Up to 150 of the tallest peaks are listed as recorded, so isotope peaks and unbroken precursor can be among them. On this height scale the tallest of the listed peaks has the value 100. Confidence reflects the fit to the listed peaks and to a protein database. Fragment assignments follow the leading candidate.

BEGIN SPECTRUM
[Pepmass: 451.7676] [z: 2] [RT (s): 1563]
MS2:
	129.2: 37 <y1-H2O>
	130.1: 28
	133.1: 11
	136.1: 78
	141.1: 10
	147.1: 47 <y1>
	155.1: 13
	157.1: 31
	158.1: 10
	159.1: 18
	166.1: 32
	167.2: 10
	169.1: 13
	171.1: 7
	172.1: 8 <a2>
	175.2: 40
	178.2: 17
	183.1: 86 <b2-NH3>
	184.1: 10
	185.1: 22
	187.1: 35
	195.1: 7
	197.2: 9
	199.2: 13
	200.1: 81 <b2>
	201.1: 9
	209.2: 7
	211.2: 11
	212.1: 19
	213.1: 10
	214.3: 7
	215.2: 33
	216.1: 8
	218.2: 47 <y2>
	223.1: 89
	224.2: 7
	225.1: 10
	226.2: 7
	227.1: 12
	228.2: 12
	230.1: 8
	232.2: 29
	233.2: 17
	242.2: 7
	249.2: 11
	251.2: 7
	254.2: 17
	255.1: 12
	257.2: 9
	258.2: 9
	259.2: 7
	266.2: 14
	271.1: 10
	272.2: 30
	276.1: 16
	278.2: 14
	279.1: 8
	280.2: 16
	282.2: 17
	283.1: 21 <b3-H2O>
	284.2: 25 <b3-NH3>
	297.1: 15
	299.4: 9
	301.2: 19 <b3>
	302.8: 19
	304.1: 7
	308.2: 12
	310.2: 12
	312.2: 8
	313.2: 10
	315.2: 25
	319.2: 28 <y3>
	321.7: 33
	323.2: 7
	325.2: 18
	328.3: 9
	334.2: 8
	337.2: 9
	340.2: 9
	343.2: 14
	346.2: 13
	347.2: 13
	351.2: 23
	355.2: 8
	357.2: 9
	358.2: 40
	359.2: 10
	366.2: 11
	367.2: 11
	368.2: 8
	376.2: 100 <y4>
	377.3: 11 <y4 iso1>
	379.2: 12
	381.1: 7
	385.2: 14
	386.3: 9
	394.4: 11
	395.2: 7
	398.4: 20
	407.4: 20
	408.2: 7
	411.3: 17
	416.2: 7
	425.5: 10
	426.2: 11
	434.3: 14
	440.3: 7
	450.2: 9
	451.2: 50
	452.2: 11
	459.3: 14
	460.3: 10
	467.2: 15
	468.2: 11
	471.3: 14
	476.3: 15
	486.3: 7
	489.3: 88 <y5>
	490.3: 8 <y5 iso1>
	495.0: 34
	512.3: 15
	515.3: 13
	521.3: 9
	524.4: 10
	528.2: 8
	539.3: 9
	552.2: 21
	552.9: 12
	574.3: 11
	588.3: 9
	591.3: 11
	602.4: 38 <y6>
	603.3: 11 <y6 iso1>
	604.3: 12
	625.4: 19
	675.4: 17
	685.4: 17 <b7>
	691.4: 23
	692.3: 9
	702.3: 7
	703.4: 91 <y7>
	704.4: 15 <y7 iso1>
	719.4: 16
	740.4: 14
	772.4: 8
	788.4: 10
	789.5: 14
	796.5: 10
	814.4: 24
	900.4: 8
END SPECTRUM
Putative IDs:
  AQTLLGTAK	very high
PTMs: none | Mass error: -2.9 ppm | Explained intensity: 28% | Cleavages seen: 7 of 8 | Source protein: Pyrroline-5-carboxylate reductase 3 (PYCR3, Q53H96) | Residues: 210-218 | Species: Homo sapiens | Precursor neutral mass: 901.521 Da | Residues whose order the peaks leave open: A1-Q2

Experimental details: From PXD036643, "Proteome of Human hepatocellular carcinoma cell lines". This sample is of Homo sapiens origin. Sample details: run type: fraction series; strain: HCCLM3; material: cultured cells; health: hepatocellular carcinoma; medium: DMEM with 10% fetal bovine serum; extract: whole-cell lysate tryptic peptides, high-pH reversed-phase fractionated; fraction: 3. The protease here was trypsin. These are HCD spectra acquired on Q Exactive HF. Fragments were measured at unit resolution, so match them within 0.5 m/z.